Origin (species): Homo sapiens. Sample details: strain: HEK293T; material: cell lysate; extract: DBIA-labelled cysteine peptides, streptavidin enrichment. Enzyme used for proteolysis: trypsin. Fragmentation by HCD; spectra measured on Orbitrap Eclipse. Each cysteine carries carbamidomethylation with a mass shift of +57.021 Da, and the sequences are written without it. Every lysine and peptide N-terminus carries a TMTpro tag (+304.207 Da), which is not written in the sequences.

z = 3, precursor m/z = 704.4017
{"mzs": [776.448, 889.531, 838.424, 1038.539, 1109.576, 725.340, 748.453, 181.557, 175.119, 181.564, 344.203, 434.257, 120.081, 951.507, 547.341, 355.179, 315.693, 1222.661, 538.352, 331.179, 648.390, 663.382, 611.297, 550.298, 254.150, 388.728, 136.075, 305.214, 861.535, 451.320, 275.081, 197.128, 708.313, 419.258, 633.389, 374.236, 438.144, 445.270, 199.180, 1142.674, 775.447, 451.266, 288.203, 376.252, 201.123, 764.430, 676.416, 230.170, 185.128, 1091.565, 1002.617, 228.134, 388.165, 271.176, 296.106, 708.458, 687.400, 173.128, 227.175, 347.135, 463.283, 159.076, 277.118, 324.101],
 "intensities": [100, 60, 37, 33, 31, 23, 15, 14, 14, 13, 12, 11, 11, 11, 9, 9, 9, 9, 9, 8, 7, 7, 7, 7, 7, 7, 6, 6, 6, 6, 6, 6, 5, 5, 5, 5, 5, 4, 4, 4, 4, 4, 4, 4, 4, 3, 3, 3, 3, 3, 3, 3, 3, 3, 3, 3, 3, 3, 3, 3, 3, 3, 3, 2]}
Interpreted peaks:
136.075: imm(Y)
159.076: int(TG)
173.128: int(SL-CO)
175.119: y1
185.128: int(AL)
199.180: int(LI-CO)
201.123: int(SL)
227.175: int(LI)
228.134: int(IN)
271.176: y2-NH3
275.081: int(NC)
288.203: y2
296.106: int(CY-CO)
305.214: tag ion
324.101: int(CY)
388.165: int(INC)
434.257: b1
438.144: int(NCY)
451.266: y3
547.341: b2
611.297: y4
648.390: b3
687.400: b4-H2O
708.313: y5-NH3
725.340: y5
748.453: a5
776.448: b5
838.424: y6
861.535: a6
889.531: b6
951.507: y7
1002.617: b7
1038.539: y8
1091.565: y9-H2O
1109.576: y9
1142.674: b9-H2O
1222.661: y10
Proposed sequence: ELTGALIASLINCYIR (confident, 99%)
Molecular formula: C88[13C]7H160N22[15N]2O27S; Precursor mass error: +2.4 ppm; Source protein: Nuclear pore complex protein Nup155 (NUP155, O75694); Location: 832-847; Taxon: Homo sapiens; Order taken from the database: G4-A5